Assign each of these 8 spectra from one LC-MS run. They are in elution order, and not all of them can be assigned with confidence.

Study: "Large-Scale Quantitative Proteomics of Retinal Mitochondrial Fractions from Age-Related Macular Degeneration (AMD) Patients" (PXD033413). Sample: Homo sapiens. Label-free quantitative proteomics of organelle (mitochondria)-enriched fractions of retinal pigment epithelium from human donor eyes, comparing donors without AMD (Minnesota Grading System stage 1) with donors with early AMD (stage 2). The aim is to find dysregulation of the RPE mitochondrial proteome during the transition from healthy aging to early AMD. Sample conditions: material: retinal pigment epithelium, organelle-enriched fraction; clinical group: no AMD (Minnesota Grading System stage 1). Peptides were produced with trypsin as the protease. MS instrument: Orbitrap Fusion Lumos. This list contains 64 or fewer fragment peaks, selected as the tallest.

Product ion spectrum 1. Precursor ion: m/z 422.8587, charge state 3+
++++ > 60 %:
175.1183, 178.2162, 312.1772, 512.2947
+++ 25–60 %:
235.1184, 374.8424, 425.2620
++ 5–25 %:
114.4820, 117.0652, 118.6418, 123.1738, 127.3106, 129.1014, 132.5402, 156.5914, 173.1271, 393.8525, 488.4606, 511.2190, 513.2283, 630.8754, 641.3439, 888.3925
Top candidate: SGPHC[+57.0215]SESIHR, probability 99%
Assigned peaks:
y1	175.1183
y2	312.1772
y2 2+	156.5914
y3	425.2620
y4	512.2947
y5	641.3439
y7	888.3925
y8 2+	513.2283
y9 3+	374.8424
a2	117.0652
internal PH	235.1184

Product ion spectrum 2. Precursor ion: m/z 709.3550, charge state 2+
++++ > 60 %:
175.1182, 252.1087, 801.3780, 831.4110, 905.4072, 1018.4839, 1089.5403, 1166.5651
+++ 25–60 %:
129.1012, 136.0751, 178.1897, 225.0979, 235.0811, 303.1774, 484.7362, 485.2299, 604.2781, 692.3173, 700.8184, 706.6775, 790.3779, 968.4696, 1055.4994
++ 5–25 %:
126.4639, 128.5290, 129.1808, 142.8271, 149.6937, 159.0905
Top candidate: LGSAALDSVHEYR, probability 99%
Assigned peaks:
y1	175.1182
y4	604.2781
y6	790.3779
y7	905.4072
y8	1018.4839
y9	1089.5403
imm Y	136.0751
Probably co-isolated: EAYSHNLWDGAR/2 at m/z 709.82, with y3 303.1774, y7 831.4110, y8 968.4696, y9 1055.4994

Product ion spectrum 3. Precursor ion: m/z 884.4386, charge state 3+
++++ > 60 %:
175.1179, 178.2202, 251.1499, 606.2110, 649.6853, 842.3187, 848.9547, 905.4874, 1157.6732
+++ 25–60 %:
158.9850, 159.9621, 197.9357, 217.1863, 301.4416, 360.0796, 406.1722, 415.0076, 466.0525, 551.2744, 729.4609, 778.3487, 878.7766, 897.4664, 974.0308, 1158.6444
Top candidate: [-17.0265]-QDTYDVHLSLSDHGNKEQLTVIR, probability 90%
Assigned peaks:
y1	175.1179
y6	729.4609
y10	1157.6732
y15 2+	848.9547
y16 2+	905.4874
y17 2+	974.0308
b5	606.2110
b7	842.3187
p-NH3 3+	878.7766
internal HL	251.1499

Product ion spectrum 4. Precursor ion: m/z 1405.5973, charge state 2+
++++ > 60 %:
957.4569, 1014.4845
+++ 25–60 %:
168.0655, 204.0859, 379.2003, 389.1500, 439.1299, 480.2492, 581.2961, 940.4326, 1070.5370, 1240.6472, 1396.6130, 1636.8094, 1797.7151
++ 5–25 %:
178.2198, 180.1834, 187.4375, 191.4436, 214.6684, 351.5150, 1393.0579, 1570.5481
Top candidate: VEC[+57.0215]YDYDNDGSHDLIGTFQTTMTK, probability 90%
Assigned peaks:
y3	379.2003
y4	480.2492
y5	581.2961
y8	957.4569
y9	1014.4845
y11	1240.6472
y15	1636.8094
b3	389.1500
b13	1570.5481
y8-NH3	940.4326
p-H2O 2+	1396.6130
internal C[+57.0215]YD	439.1299

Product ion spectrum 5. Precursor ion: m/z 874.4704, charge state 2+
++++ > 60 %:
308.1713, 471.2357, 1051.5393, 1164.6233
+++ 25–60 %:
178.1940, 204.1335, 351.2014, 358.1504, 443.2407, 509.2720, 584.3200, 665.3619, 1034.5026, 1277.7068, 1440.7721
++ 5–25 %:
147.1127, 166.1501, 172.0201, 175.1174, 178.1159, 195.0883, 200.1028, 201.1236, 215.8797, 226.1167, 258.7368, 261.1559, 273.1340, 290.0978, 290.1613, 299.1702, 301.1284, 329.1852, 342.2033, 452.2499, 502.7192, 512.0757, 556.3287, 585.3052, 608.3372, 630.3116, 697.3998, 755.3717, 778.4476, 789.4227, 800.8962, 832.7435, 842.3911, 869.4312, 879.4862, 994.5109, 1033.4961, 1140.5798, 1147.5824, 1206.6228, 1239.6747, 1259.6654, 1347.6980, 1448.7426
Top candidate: IGHYILGDTLGVGTFGK, probability 99%
Assigned peaks:
y1	147.1127
y2	204.1335
y3	351.2014
y4	452.2499
y5	509.2720
y6	608.3372
y7	665.3619
y8	778.4476
y9	879.4862
y10	994.5109
y11	1051.5393
y12	1164.6233
y13	1277.7068
y14	1440.7721
y15 2+	789.4227
b3	308.1713
b4	471.2357
b5	584.3200
b6	697.3998
b12	1239.6747
y11-NH3	1034.5026
y12-NH3	1147.5824
b3-H2O	290.1613
a4	443.2407
internal GH	195.0883
internal HY-CO	273.1340
internal HY	301.1284
internal GHY	358.1504

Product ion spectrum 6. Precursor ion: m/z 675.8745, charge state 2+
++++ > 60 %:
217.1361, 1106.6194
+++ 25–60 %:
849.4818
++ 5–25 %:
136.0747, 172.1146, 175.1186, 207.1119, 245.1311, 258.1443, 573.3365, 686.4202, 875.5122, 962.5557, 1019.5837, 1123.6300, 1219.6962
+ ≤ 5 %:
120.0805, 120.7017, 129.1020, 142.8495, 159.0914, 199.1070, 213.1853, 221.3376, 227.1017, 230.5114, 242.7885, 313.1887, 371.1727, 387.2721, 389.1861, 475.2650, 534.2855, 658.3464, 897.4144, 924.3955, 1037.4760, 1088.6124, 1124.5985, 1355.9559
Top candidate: MISGLYLGELVR, probability 99%
Assigned peaks:
y1	175.1186
y3	387.2721
y5	573.3365
y6	686.4202
y7	849.4818
y8	962.5557
y9	1019.5837
y10	1106.6194
y11	1219.6962
b2	245.1311
b4	389.1861
y10-H2O	1088.6124
b4-H2O	371.1727
a2	217.1361
internal ISG	258.1443
imm Y	136.0747

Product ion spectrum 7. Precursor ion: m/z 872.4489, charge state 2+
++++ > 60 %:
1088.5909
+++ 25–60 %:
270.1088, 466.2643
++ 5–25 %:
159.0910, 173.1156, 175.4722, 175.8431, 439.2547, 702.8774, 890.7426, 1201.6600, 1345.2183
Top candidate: GPDWSIPILDFVEQK, probability 60%; something unlisted, probability 40%
Assigned peaks:
y9	1088.5909
y10	1201.6600
b3	270.1088
internal PILD	439.2547
imm W	159.0910

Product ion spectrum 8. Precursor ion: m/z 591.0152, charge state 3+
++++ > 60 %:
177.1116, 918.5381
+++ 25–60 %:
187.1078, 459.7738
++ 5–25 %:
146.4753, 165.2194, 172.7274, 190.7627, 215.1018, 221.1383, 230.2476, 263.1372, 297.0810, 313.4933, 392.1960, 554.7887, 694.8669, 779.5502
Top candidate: DVILADLLPSLAVYLR, probability 60%; something unlisted, probability 40%
Assigned peaks:
y8	918.5381
y8 2+	459.7738
b2	215.1018
a2	187.1078